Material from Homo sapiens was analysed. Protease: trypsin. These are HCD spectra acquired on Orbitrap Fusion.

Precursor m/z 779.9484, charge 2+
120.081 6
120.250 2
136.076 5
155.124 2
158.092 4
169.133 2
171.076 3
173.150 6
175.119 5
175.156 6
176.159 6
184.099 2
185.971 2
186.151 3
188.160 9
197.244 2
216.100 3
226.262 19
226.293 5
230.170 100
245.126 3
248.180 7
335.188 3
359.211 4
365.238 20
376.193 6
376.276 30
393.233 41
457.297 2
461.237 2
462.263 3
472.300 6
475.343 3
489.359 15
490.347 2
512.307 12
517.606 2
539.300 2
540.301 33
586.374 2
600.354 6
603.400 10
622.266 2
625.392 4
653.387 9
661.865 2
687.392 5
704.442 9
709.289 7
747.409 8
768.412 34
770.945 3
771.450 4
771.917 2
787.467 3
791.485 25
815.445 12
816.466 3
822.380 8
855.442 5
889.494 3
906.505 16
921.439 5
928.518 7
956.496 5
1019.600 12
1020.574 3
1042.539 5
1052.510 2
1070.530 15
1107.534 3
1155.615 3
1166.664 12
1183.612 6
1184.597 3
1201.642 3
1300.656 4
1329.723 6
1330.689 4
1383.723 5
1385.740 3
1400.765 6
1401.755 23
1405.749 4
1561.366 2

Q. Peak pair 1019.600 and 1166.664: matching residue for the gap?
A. Peak-to-peak difference 147.064; matches phenylalanine (F), residue mass 147.068.

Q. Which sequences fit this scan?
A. (tmt)-YFIDSTNLK(tmt)
Estimated probability: 0.99
Other contenders: none close

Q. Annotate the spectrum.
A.
120.081: immonium F
136.076: immonium Y
216.100: int TN
230.170: cleaved tag
365.238: a1
376.276: y1
393.233: b1
489.359: y2
512.307: a2
540.301: b2
586.374: y3-NH3
603.400: y3
625.392: a3
653.387: b3
704.442: y4
768.412: b4
770.945: p-H2O 2+
771.450: p-H2O 2+ isotope
791.485: y5
855.442: b5
889.494: y6-NH3
906.505: y6
956.496: b6
1019.600: y7
1042.539: a7
1052.510: b7-H2O
1070.530: b7
1166.664: y8
1183.612: b8